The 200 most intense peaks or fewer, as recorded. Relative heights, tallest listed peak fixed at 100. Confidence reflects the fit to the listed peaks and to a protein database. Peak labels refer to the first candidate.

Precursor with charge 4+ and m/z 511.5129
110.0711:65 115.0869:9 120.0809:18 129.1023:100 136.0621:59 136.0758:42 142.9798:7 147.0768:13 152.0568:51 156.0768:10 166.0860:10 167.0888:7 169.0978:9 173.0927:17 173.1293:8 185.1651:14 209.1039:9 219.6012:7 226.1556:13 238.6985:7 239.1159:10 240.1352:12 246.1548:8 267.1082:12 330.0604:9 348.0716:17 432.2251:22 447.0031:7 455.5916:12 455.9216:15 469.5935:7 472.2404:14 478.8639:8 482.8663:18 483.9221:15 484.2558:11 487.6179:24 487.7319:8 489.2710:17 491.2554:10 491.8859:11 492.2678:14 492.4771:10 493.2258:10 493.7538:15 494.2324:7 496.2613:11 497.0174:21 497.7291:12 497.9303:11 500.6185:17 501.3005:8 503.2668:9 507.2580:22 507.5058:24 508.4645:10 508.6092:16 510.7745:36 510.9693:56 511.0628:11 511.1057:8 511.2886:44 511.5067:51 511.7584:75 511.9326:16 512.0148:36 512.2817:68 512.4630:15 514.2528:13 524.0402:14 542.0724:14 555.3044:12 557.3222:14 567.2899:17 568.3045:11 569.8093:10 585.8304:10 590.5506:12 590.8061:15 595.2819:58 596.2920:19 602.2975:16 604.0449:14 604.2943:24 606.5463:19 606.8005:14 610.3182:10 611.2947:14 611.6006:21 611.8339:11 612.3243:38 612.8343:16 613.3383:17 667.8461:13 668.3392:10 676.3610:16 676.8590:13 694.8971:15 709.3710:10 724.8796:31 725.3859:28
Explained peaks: 246.1548 = y2 | 491.2554 = y8++ | 555.3044 = y9++ | 612.3243 = y10++ | 676.3610 = y11++ | 724.8796 = y12++ | 432.2251 = b4 | 595.2819 = b5 | 667.8461 = y11-NH3++ | 567.2899 = a5 | 507.2580 = precursor-NH3++++ | 494.2324 = internal RSSY | 110.0711 = imm H | 136.0758 = imm Y | 507.5058 = precursor-NH3++++ M+1 | 676.8590 = y11++ M+1 | 725.3859 = y12++ M+1
Peptide: TRSSYPQNKRPVHMDRA (90%)
Modified residues: none
Error: -0.2 ppm
Bond coverage: 7 of 16
Source protein: Nucleoporin Nup37 (NUP37, Q8NFH4)
Position in protein: 238-254
Organism: Homo sapiens
Observed mass: 2042.022 Da
Order taken from the database: T1-S4, R10-D15, R16-A17

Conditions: Organisms in this study: Escherichia coli and Homo sapiens. Recorded for this sample: strain: A549; material: cells. Which protease was used? None; the peptides were measured undigested. The instrument in this experiment was Orbitrap Exploris 480; ions were fragmented by HCD.